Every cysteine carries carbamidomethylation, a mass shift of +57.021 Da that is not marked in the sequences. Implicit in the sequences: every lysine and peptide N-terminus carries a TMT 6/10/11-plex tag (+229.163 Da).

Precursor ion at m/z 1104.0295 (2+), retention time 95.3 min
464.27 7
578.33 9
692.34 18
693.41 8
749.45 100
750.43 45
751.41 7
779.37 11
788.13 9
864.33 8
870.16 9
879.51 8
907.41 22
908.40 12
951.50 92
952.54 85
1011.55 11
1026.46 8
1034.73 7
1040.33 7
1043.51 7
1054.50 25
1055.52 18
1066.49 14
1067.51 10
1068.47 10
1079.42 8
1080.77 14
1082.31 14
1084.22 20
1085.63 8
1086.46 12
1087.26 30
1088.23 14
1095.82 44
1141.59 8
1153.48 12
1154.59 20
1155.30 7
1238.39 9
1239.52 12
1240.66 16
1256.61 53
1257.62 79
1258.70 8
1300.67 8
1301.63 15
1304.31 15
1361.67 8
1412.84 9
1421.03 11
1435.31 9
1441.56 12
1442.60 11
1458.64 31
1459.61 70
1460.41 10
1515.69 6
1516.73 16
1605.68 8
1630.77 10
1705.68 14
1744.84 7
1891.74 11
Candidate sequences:
#1 SFNNSQFSDSDFVNITR [0.99]
Elemental formula: C93[13C]4H144N25[15N]O33
Theoretical neutral mass: 2206.0494 Da
Backbone bonds with an ion: 11 of 16
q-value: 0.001
Organism: Homo sapiens
Residues the ladder does not order: S1-F2, V13-R17
Peak identities: 464.27 b2 | 578.33 b3 | 692.34 b4 | 693.41 b4 M+1 | 749.45 y6 | 750.43 y6 M+1 | 779.37 b5 | 864.33 y7 | 879.51 a6 | 907.41 b6 | 908.40 b6 M+1 | 951.50 y8 | 1026.46 a7 | 1054.50 b7 | 1055.52 b7 M+1 | 1066.49 y9 | 1067.51 y9 M+1 | 1095.82 parent-NH3++ | 1141.59 b8 | 1153.48 y10 | 1239.52 b9-NH3 | 1256.61 b9 | 1300.67 y11 | 1441.56 b11-NH3 | 1442.60 b11-NH3 M+1 | 1458.64 b11 | 1515.69 y13 | 1605.68 b12

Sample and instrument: Species of origin: Homo sapiens. Recorded for this sample: fraction: 2. Protein cleavage by trypsin. Acquired on Orbitrap Fusion Lumos with CID. The fragment scans are low resolution (about ±0.5 m/z).